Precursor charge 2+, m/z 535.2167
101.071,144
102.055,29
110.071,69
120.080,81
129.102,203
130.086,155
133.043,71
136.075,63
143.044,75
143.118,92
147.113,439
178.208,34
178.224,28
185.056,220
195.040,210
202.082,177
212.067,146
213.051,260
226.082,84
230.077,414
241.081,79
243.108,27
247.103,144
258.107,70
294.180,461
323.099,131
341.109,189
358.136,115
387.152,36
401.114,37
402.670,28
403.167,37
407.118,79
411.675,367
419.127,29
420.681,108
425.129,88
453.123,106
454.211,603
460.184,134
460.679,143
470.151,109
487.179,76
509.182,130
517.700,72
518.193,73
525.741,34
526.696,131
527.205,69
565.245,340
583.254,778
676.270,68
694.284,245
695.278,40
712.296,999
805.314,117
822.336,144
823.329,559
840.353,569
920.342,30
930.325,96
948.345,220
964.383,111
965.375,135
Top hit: DNQEEC[Carbamidomethyl]FK, probability 99%
Modifications: carbamidomethylation on C6
Molecular formula: C43H64N12O18S
Share of listed intensity explained: 71%
Cleavage: one end was not made by the enzyme
What each peak is: 101.071 -> Imm-Q; 102.055 -> Imm-E; 120.080 -> Imm-F; 129.102 -> y_1-H2O; 130.086 -> y_1-NH3; 133.043 -> Imm-C(cam); 147.113 -> y_1; 202.082 -> a_2; 212.067 -> b_2-H2O; 213.051 -> b_2-NH3; 230.077 -> b_2; 243.108 -> NQ internal; 258.107 -> QE internal; 294.180 -> y_2; 341.109 -> b_3-NH3; 358.136 -> b_3; 387.152 -> QEE internal; 401.114 -> EEC[Carbamidomethyl]-H2O internal; 411.675 -> y_6-H2O++; 419.127 -> EEC[Carbamidomethyl] internal; 420.681 -> y_6++; 454.211 -> y_3; 470.151 -> b_4-NH3; 487.179 -> b_4; 565.245 -> y_4-H2O; 583.254 -> y_4; 694.284 -> y_5-H2O; 695.278 -> y_5-H2O isotope; 712.296 -> y_5; 823.329 -> y_6-NH3; 840.353 -> y_6

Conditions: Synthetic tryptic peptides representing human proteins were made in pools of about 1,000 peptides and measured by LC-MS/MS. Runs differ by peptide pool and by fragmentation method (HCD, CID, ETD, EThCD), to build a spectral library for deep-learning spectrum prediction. Sample conditions: run type: standard; material: synthetic tryptic peptide pool. The instrument in this experiment was Orbitrap Fusion ETD; ions were fragmented by HCD. No biological sample was used; the peptides were synthesised.